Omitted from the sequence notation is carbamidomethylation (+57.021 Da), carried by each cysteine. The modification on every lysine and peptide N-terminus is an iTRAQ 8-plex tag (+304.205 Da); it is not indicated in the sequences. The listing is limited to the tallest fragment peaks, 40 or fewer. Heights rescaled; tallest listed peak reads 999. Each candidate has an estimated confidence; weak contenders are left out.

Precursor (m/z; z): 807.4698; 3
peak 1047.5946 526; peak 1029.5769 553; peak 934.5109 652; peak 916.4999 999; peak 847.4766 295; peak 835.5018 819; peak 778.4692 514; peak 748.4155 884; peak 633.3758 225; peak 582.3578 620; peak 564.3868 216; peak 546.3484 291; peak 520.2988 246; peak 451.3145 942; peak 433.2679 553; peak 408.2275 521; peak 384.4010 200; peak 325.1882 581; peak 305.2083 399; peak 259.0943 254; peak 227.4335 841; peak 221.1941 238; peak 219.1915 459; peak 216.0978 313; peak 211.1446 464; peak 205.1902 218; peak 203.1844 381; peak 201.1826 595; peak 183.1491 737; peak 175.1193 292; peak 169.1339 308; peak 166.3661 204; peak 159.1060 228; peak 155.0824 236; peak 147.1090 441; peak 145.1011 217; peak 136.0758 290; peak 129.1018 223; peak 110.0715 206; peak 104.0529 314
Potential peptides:
1. QSIDVSLPLNTLGPVMK | 99%
PTMs: only the fixed ones; Formula: C94[13C]14H186N26[15N]2O31S; Calculated monoisotopic mass: 2419.3970 Da; Mass error: -3.9 ppm; Share of listed intensity explained: 57%
Peaks accounted for: 104.05 (immonium M), 183.15 (internal LP-CO), 211.14 (internal LP), 216.10 (internal NT), 305.21 (intact tag), 433.27 (b1), 451.31 (y1), 520.30 (b2), 582.36 (y2), 633.38 (b3), 748.42 (b4), 778.47 (y4), 835.50 (y5), 847.48 (b5), 916.50 (b6-H2O), 934.51 (b6), 1029.58 (b7-H2O), 1047.59 (b7)

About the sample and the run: Species sampled: Capra hircus. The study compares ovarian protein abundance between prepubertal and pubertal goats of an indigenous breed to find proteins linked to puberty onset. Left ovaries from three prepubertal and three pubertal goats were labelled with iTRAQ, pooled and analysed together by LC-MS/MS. Conditions of this sample: strain: Anhui white goat; material: ovary; itraq mix: prepubertal and pubertal ovaries. Enzymatic digestion was performed using trypsin. Run on Q Exactive HF.